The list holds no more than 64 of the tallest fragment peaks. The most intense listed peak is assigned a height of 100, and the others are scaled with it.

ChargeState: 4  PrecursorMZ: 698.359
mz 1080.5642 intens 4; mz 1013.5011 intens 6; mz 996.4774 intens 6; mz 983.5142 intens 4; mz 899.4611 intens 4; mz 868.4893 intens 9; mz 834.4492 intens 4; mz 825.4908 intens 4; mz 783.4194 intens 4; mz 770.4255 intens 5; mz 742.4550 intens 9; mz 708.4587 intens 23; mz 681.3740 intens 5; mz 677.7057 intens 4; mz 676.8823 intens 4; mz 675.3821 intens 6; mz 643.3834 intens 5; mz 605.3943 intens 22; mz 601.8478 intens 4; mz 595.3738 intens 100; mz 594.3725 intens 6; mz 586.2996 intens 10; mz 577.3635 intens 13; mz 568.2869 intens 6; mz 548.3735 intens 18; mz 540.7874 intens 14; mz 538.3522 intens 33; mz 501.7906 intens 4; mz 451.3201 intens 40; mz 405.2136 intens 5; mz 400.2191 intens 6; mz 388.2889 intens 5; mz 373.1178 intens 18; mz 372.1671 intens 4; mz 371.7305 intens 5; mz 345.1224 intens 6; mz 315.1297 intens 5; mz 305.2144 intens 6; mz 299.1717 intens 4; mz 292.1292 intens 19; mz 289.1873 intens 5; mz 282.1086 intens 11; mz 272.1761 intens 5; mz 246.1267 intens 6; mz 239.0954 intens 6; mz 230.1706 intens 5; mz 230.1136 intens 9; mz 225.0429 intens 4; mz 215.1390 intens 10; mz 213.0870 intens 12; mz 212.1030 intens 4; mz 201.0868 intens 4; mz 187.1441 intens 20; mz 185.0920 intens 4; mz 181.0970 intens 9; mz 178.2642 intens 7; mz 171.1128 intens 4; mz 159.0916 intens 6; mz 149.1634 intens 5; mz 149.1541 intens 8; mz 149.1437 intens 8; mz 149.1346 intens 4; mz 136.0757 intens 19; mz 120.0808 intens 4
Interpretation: YQLYTGAEPTTSEFTVLM[+15.9949]HGPK[+304.2071]
Est. probability: 0.99
Mods: oxidation on M18 and a TMTpro tag on K22
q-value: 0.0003
Organism: Mus musculus
Neutral mass: 2789.407 Da
Ions assigned: y1 = 451.3201, y3 = 605.3943, imm. Y = 136.0757, b2 = 292.1292, y2 = 548.3735, y4 = 742.4550, int(TGA) = 230.1136, whole tag = 305.2144, y9^2 = 675.3821, b3 = 405.2136, y9-64^2 = 643.3834, y4^2 = 371.7305, y6^2 = 501.7906, int(TGA-18) = 212.1030, y5-64 = 825.4908, y8^2 = 601.8478, y11^2 = 783.4194, imm. F = 120.0808

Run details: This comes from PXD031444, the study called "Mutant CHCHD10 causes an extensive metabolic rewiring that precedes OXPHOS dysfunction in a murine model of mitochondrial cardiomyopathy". Sampled organism(s): Mus musculus. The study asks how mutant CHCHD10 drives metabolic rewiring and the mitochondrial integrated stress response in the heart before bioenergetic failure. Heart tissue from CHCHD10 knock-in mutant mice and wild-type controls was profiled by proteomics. Sample details: material: heart. The proteins underwent trypsin digestion. The spectra come from Orbitrap Fusion Lumos, and fragmentation was by HCD.